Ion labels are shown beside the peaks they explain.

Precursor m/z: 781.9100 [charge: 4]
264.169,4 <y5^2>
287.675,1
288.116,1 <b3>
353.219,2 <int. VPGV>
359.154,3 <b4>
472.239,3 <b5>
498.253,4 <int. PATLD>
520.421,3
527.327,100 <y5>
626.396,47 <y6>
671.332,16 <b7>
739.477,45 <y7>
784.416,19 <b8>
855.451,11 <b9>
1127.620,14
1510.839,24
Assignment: TGEAIAQLAYNADSPLPATLDDSALVPGVVR
Assignment confidence: fairly confident
Molecular formula: C137H222N36O47; Calculated monoisotopic mass: 3123.6088 Da; Error: +0.7 ppm; Matched intensity: 86%; Bonds covered: 9 of 30; Source protein: peptidylprolyl isomerase (CMN_02128, A0AAI8ZJG8); Protein positions: 115-145; Protein's organism: Clavibacter nebraskensis; Measured neutral mass: 3123.611 Da; Order not shown by the fragments: T1-E3, A6-Q7, Y10-A24, P27-R31

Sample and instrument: Biological source: Clavibacter nebraskensis NCPPB 2581. Conditions of this sample: material: bacterial secretome; strain: DOAB232 (weakly aggressive); medium: tomato xylem sap (non-host). Digestion: trypsin. Run on Q Exactive.